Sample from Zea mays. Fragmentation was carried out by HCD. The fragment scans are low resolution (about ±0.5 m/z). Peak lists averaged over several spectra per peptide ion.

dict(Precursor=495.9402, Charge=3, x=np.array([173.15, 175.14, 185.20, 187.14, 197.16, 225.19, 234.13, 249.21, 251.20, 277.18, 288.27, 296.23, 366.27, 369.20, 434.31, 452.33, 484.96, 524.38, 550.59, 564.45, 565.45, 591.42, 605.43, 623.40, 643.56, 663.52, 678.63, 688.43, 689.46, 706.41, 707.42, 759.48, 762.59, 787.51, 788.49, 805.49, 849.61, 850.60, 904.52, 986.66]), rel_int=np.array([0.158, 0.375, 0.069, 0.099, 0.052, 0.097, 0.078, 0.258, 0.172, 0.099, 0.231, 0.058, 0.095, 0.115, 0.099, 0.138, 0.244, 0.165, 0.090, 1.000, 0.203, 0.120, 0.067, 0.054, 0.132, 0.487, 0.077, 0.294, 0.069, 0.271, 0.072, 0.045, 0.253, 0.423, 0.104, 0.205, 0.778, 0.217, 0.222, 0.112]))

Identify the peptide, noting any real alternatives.
EAADLHSVVLYLR - almost certain

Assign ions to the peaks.
175.14 y1; 288.27 y2; 564.45 y4; 663.52 y5; 762.59 y6; 849.61 y7; 986.66 y8; 550.59 y9 2+; 643.56 y11 2+; 434.31 y3-NH3; 484.96 y8-H2O 2+; 369.20 b4-H2O; 706.41 b7-H2O; 805.49 b8-H2O; 904.52 b9-H2O; 173.15 a2; 565.45 y4 13C; 707.42 b7-H2O 13C; 850.60 y7 13C